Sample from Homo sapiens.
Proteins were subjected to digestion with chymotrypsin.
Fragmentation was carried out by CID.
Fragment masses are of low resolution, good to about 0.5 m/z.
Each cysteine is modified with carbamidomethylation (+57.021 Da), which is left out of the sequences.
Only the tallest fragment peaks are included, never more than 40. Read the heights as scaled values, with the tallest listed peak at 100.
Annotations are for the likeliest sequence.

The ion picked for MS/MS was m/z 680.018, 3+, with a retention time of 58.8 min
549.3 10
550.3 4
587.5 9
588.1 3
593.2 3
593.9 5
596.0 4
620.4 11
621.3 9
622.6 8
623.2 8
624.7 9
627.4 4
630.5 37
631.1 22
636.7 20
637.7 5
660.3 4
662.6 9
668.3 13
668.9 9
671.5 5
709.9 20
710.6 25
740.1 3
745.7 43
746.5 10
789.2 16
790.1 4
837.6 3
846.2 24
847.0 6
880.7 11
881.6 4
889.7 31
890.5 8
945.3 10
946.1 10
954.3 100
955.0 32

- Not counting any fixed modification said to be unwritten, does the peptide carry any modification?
  Modifications to report: none.

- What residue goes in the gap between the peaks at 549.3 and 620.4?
  The match is alanine (A): gap 71.1, residue mass 71.0.

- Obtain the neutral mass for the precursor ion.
  The m/z less the proton mass (1.00728), all multiplied by 3, is 2037.032 Da.

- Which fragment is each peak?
  * 549.3 = y5
* 550.3 = y5 isotope
* 596.0 = b10^2
* 620.4 = y6
* 660.3 = b11^2
* 709.9 = b12^2
* 745.7 = b13^2
* 789.2 = b14^2
* 846.2 = y15^2 or b15^2
* 889.7 = y16^2 or b16^2
* 954.3 = b17^2

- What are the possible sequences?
  FLSKTEELNKEVASNSEL
Posterior probability: 99%
Not ruled out: none

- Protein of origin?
  Keratin, type I cytoskeletal 16 (KRT16, P08779), residues 308 to 325.